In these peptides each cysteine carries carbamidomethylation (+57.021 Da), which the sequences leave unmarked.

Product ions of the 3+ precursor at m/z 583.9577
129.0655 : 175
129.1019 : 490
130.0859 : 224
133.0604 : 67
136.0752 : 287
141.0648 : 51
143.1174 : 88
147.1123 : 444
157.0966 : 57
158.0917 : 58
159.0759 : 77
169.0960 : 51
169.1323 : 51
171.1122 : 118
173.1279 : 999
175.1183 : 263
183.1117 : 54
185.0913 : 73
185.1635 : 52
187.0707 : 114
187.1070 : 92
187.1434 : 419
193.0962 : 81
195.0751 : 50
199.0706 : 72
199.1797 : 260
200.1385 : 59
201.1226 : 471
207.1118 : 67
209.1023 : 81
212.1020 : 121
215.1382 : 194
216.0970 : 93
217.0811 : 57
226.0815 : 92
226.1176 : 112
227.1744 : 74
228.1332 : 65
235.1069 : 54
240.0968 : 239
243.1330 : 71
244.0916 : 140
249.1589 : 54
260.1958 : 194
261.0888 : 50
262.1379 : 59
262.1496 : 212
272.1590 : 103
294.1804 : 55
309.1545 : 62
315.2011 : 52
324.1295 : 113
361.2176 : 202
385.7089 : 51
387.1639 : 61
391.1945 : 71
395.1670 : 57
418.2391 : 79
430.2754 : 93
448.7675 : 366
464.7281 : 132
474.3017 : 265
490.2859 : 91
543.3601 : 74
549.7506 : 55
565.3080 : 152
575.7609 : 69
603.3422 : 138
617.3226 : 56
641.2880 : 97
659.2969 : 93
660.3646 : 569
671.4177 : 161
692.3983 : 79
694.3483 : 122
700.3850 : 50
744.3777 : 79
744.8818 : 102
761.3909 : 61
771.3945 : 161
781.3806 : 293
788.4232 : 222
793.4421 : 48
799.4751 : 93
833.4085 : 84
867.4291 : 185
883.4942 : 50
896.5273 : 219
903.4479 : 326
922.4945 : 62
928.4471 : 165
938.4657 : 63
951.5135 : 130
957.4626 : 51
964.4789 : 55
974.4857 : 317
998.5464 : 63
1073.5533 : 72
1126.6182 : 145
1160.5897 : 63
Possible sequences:
1. SLAGSSSSVADQGELVSR (99%)
PTMs: none | Precursor error: -1.6 ppm | Intensity explained: 34% | Cleavages seen: 13 of 17 | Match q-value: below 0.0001 | Protein: Eukaryotic translation elongation factor 1 delta b (guanine nucleotide exchange protein) (EEF1D, A0A671VTI6) | Protein positions: 59-76 | Order not shown by the fragments: S1-L2, G4-S7
Peak identities: {"158.0917": "y(1)-NH3", "173.1279": "a(2)", "175.1183": "y(1)", "183.1117": "b(2)-H2O", "201.1226": "b(2)", "216.0970": "internal AGS", "262.1496": "y(2)", "272.1590": "b(3)", "361.2176": "y(3)", "385.7089": "y(7)-H2O(2+)", "474.3017": "y(4)", "603.3422": "y(5)", "659.2969": "b(8)-H2O", "660.3646": "y(6)", "771.3945": "y(7)-NH3", "788.4232": "y(7)", "903.4479": "y(8)", "957.4626": "y(9)-NH3", "974.4857": "y(9)", "1073.5533": "y(10)", "1160.5897": "y(11)"}

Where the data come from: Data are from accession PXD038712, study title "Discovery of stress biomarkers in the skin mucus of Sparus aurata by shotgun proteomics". Sample from Sparus aurata. Sample conditions: material: skin mucus; treatment: hypoxia. Proteolysis: trypsin. The instrument used was Q Exactive.